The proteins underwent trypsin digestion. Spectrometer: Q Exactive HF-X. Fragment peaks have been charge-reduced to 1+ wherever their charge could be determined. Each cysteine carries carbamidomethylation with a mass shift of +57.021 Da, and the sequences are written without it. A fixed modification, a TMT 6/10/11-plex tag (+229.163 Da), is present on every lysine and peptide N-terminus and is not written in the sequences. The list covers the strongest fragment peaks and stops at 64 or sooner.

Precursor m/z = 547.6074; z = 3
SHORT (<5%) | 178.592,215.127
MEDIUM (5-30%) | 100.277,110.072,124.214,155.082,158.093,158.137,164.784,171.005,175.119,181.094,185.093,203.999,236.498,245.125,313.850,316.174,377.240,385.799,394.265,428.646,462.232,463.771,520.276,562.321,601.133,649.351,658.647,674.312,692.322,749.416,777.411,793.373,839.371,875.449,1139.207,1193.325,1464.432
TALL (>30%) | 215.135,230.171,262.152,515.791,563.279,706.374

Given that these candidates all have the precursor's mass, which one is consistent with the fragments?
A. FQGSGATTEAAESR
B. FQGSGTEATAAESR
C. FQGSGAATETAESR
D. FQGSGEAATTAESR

Choice C (FQGSGAATETAESR).

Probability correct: 0.99
Peak annotations:
y1-NH3: 158.093
y1: 175.119
cleaved tag: 230.171
y2-NH3: 245.125
y2: 262.152
b1: 377.240
y4: 462.232
b3: 562.321
y5: 563.279
b4: 649.351
y6-H2O: 674.312
y6: 692.322
b5: 706.374
a6: 749.416
b6: 777.411
y7: 793.373